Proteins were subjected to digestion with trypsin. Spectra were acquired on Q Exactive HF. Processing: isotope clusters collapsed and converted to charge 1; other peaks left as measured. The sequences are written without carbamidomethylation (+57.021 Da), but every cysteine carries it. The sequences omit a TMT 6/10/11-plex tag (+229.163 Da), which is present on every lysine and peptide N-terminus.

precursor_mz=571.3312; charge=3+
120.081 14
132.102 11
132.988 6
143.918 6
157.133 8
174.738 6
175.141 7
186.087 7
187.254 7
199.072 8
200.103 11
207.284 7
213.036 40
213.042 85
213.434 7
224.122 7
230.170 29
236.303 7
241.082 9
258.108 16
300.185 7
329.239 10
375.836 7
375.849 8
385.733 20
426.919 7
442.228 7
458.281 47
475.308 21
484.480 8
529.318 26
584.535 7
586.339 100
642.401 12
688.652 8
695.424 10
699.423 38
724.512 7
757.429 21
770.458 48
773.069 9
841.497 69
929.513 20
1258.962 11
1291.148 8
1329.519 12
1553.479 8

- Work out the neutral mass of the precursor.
  1710.972 Da, found by subtracting 1.00728 from the m/z and multiplying the difference by 3.

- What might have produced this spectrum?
  VEQIAAIAQELNAL [99%]

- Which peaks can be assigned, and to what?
  132.102 y1
230.170 tag ion
329.239 b1
442.228 int EQIA
458.281 b2
586.339 b3
699.423 b4
770.458 b5
841.497 b6

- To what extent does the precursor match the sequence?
  The deviation from the calculated m/z of 571.3312 is -0.1 ppm.

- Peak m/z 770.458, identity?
  The ion b5 accounts for m/z 770.458: the first 5 residues (VEQIA), charge 1+.

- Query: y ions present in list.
  y1.